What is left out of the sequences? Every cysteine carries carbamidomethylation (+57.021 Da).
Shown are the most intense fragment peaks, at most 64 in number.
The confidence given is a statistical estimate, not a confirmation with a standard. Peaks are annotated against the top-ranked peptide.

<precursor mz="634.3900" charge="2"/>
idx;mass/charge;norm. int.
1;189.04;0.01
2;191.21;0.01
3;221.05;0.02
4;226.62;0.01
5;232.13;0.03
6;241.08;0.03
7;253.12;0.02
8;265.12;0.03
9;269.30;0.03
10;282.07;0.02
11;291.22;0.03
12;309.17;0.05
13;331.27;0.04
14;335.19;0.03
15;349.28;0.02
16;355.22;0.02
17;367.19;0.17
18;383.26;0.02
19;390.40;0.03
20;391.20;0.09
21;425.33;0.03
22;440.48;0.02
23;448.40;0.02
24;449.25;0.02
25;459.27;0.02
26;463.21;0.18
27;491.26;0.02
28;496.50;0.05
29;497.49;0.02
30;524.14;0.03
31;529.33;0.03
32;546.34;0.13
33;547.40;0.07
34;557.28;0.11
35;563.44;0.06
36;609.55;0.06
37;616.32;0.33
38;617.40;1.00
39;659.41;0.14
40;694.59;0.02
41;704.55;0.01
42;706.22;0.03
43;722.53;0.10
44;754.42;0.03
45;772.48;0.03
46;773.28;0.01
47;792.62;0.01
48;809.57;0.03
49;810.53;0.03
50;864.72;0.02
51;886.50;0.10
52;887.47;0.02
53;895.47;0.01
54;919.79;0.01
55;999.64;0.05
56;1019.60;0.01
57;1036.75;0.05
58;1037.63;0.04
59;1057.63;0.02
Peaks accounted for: 232.13 [y2+], 331.27 [y3+], 459.27 [y4+], 546.34 [y5+], 659.41 [y6+], 772.48 [y7+], 886.50 [y8+], 999.64 [y9+], 557.28 [y10++], 269.30 [b2+], 496.50 [b4+], 609.55 [b5+], 722.53 [b6+], 809.57 [b7+], 1036.75 [b9+], 529.33 [y5-NH3+], 754.42 [y7-H2O+], 704.55 [b6-H2O+], 887.47 [y8+ 13C], 1037.63 [b9+ 13C]
Suggested sequence: [+42.0106]-LLLNLISQVGR
Est. probability: 0.90
PTMs: acetylation on the N-terminus
Calculated mass: 1266.7660 Da
Precursor error: -0.4 ppm
Precursor neutral mass: 1266.765 Da

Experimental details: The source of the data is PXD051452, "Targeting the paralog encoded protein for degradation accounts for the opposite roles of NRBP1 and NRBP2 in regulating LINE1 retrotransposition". In terms of species, the sample is from Homo sapiens. Sample details: strain: MCF-7; material: cells; extract: immunoprecipitate, in-gel trypsin digest. The digesting enzyme was trypsin. The fragment scans are low resolution (about ±0.5 m/z).